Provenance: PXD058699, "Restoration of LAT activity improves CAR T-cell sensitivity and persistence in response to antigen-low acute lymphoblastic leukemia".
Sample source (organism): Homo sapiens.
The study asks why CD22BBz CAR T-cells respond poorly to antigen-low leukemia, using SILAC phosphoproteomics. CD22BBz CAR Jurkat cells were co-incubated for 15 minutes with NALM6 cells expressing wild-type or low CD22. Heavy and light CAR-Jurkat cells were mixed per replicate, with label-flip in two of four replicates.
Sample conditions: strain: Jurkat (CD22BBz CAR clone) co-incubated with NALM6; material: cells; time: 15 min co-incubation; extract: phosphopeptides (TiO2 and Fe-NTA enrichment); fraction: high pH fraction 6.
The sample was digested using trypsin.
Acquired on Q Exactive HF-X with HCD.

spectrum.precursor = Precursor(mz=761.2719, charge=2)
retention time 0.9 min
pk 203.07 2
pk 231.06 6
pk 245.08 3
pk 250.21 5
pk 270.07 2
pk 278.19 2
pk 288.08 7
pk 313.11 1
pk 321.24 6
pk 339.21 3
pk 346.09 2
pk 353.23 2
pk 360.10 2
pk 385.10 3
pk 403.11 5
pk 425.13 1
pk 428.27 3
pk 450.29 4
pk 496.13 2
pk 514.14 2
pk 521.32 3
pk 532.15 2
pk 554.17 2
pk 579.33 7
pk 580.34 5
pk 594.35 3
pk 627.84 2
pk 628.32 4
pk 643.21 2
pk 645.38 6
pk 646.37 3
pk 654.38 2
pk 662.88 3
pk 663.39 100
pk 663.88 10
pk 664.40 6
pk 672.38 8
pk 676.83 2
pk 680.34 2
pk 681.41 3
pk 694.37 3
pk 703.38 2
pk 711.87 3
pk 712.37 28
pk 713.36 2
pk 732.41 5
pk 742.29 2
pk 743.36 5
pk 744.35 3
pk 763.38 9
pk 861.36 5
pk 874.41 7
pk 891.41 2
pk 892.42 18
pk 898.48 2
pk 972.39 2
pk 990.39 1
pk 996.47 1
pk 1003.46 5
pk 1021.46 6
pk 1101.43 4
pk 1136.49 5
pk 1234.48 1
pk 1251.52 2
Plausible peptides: {"GDDDEES[Phospho]DEEAVK[Label:2H(4)]": "probable"}
Mods: phosphorylation on S7 and a SILAC label on K13
Molecular formula: C55H81[2H]4N14O34P
Matched intensity: 28%
Bonds covered: 8 of 12
From protein: U4/U6 small nuclear ribonucleoprotein Prp3 (PRPF3, O43395)
Residues: 613-625
Explained peaks:
pk 203.07 2 <unassigned>
pk 231.06 6 <unassigned>
pk 245.08 3 <unassigned>
pk 250.21 5 <y2+>
pk 270.07 2 <b3-H2O+>
pk 278.19 2 <unassigned>
pk 288.08 7 <b3+>
pk 313.11 1 <unassigned>
pk 321.24 6 <y3+>
pk 339.21 3 <unassigned>
pk 346.09 2 <int DDD>
pk 353.23 2 <unassigned>
pk 360.10 2 <int DDE>
pk 385.10 3 <b4-H2O+>
pk 403.11 5 <b4+>
pk 425.13 1 <unassigned>
pk 428.27 3 <unassigned>
pk 450.29 4 <y4+>
pk 496.13 2 <unassigned>
pk 514.14 2 <b5-H2O+>
pk 521.32 3 <unassigned>
pk 532.15 2 <b5+>
pk 554.17 2 <unassigned>
pk 579.33 7 <y5+>
pk 580.34 5 <unassigned>
pk 594.35 3 <unassigned>
pk 627.84 2 <unassigned>
pk 628.32 4 <unassigned>
pk 643.21 2 <unassigned>
pk 645.38 6 <unassigned>
pk 646.37 3 <unassigned>
pk 654.38 2 <unassigned>
pk 662.88 3 <unassigned>
pk 663.39 100 <unassigned>
pk 663.88 10 <unassigned>
pk 664.40 6 <unassigned>
pk 672.38 8 <unassigned>
pk 676.83 2 <unassigned>
pk 680.34 2 <unassigned>
pk 681.41 3 <unassigned>
pk 694.37 3 <unassigned>
pk 703.38 2 <unassigned>
pk 711.87 3 <unassigned>
pk 712.37 28 <unassigned>
pk 713.36 2 <unassigned>
pk 732.41 5 <unassigned>
pk 742.29 2 <unassigned>
pk 743.36 5 <unassigned>
pk 744.35 3 <unassigned>
pk 763.38 9 <y7-H3PO4+>
pk 861.36 5 <y7+>
pk 874.41 7 <unassigned>
pk 891.41 2 <unassigned>
pk 892.42 18 <y8-H3PO4+>
pk 898.48 2 <unassigned>
pk 972.39 2 <y8-H2O+>
pk 990.39 1 <y8+>
pk 996.47 1 <unassigned>
pk 1003.46 5 <unassigned>
pk 1021.46 6 <y9-H3PO4+>
pk 1101.43 4 <y9-H2O+>
pk 1136.49 5 <y10-H3PO4+>
pk 1234.48 1 <y10+>
pk 1251.52 2 <y11-H3PO4+>